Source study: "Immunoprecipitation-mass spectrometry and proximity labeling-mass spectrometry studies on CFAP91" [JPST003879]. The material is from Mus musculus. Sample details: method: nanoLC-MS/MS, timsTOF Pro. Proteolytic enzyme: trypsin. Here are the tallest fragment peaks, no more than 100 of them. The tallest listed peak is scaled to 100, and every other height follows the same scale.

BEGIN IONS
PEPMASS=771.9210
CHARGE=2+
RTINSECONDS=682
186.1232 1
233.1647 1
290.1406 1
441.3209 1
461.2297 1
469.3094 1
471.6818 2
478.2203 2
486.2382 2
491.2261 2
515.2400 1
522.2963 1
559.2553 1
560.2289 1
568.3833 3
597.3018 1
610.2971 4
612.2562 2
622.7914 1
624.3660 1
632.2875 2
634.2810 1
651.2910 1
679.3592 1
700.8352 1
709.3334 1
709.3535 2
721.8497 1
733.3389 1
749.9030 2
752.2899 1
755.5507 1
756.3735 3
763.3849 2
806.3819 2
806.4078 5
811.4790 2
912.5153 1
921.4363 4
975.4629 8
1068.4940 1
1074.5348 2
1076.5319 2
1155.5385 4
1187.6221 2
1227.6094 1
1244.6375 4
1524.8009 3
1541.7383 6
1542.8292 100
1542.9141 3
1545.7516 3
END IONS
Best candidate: (+57.02)-KLGLVGWVQNTDR (0.25); or K(+57.02)LGLVGWVQNTDR (0.15); or something else (0.60)
Positional isomers that this scan does not fully resolve.
Identified fragments for the leading candidate:
186.1232 → b1
290.1406 → y2
441.3209 → a4
469.3094 → b4
568.3833 → b5
679.3592 → y12(2+)
811.4790 → b7
975.4629 → y8
1074.5348 → y9
1187.6221 → y10
1227.6094 → y11-NH3
1244.6375 → y11
1542.8292 → precursor